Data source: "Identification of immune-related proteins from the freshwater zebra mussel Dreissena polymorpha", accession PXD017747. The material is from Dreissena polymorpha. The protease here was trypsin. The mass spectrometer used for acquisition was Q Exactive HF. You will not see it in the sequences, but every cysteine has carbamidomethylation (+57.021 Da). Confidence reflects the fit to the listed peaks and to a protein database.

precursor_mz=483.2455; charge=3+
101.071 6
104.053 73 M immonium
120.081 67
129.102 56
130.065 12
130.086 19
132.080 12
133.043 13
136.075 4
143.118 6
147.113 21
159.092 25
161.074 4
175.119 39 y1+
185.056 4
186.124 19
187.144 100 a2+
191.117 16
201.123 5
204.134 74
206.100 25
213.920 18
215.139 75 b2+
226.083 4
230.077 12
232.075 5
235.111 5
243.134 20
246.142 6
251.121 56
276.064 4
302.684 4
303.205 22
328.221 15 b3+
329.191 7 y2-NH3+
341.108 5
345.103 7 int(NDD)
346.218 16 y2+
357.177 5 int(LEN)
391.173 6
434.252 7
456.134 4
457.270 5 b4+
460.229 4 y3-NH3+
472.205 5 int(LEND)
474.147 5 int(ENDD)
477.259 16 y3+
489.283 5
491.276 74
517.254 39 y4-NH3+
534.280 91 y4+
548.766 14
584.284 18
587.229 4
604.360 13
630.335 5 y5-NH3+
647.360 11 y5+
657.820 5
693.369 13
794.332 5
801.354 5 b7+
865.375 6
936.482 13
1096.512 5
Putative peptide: TLLENDDLGMK[Carbamyl]R
Match probability: 0.90
Modified residues: carbamylation on K11
Theoretical neutral mass: 1446.7137 Da
Mass error: +0.7 ppm
Share of listed intensity explained: 41%
Backbone bonds with an ion: 8 of 11
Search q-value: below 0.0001
Protein: Vitellogenin domain-containing protein (DPMN_192633, A0A9D4BFA6)
Protein positions: 640-651
Protein's organism: Dreissena polymorpha
Neutral mass: 1446.715 Da
Order taken from the database: T1-L2, N5-D7